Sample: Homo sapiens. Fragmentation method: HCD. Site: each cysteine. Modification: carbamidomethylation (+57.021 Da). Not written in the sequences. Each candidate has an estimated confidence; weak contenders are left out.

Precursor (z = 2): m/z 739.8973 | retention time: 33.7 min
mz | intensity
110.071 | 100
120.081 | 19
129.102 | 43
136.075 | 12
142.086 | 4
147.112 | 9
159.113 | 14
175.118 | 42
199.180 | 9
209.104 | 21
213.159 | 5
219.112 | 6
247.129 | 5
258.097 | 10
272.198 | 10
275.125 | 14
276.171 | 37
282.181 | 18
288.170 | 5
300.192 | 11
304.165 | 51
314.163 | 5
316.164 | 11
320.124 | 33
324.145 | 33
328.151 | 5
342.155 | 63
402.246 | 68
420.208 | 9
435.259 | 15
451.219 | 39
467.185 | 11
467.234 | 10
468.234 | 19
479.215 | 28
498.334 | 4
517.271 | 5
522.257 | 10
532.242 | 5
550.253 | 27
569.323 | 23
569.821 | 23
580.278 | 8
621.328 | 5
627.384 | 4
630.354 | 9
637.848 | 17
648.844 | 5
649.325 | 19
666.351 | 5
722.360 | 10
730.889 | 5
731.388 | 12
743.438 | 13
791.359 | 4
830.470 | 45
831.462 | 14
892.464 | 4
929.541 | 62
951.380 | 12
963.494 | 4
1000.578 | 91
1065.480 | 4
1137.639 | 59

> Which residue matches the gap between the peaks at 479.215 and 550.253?
A gap of 71.038 fits alanine (A), residue mass 71.037.

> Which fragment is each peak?
y1: 175.118
y4: 402.246
y5: 517.271
y6: 630.354
y7: 743.438
y8: 830.470
y9: 929.541
y10: 1000.578
y11: 1137.639
y11^2+: 569.323
y12^2+: 637.848
b3: 342.155
b4: 479.215
b5: 550.253
b6: 649.325
b3-H2O: 324.145
b5-H2O: 532.242
a3: 314.163
a4: 451.219
a5: 522.257
a6: 621.328
prec-H2O^2+: 730.889
prec-NH3^2+: 731.388
int HA: 209.104
int HH-CO: 247.129
int HH: 275.125
int VSL-H2O: 282.181
int VSL: 300.192
imm. H: 110.071
imm. F: 120.081
y11^2+ iso1: 569.821

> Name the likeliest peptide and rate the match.
FGHHAVSLLDGGLR
Est. probability: 99%

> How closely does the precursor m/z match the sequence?
Calculated m/z: 739.8968; error: +0.7 ppm.

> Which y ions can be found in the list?
y1, y4, y5, y6, y7, y8, y9, y10, y11 and y12.

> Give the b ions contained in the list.
b3, b4, b5 and b6.